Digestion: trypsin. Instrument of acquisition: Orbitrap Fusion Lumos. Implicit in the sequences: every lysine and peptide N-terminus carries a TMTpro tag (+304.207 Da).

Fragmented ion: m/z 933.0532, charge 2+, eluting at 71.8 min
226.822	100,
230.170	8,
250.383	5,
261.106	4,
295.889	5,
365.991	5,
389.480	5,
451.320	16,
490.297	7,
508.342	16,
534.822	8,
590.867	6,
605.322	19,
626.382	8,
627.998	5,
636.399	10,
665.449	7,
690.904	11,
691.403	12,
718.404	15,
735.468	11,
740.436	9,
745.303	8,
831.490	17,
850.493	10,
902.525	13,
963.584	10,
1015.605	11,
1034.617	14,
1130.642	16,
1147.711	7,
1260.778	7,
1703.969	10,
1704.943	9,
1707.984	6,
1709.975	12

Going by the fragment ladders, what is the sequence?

The neutral mass is 1864.092 Da for the 2+ precursor at m/z 933.0532.

y fragments, read from the C-terminus, starting with one water and one proton (19.018):
y1 451.320: +432.302 = K(+304.21)
y2 508.342: +57.022 = G
y3 636.399: +128.057 = Q
y4 735.468: +99.069 = V
y5 850.493: +115.025 = D
y6 963.584: +113.091 = L/I
y7 1034.617: +71.033 = A
y8 1147.711: +113.094 = L/I
y9 1260.778: +113.067 = L/I
The gap from the last y ion to the whole peptide (MH+) is 604.32, which corresponds to possibly H + Y, or N + W, after taking off the terminal +304.21 (order not shown)

Reading from the N-terminal end, the b series starts at a proton (1.007):
b2 490.297: +489.290 = possibly A + N, or G + Q, after taking off the terminal +304.21 (order not shown)
b3 605.322: +115.025 = D
b4 718.404: +113.082 = L/I
b5 831.490: +113.086 = L/I
b6 902.525: +71.035 = A
b7 1015.605: +113.080 = L/I
b8 1130.642: +115.037 = D

What the steps support is <489.290>DLLALDVQGK; they leave the rest open. L is written for L/I.

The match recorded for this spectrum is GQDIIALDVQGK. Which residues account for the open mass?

The gap of 489.290 is (tmtpro)-GQ, calculated 489.287.
Peptide mass: 1864.092 Da (calculated).

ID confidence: almost certain, 99%
Peak annotations:
  451.320 y(1)+
  508.342 y(2)+
  636.399 y(3)+
  735.468 y(4)+
  850.493 y(5)+
  963.584 y(6)+
  1034.617 y(7)+
  1147.711 y(8)+
  1260.778 y(9)+
  490.297 b(2)+
  605.322 b(3)+
  718.404 b(4)+
  831.490 b(5)+
  902.525 b(6)+
  1015.605 b(7)+
  1130.642 b(8)+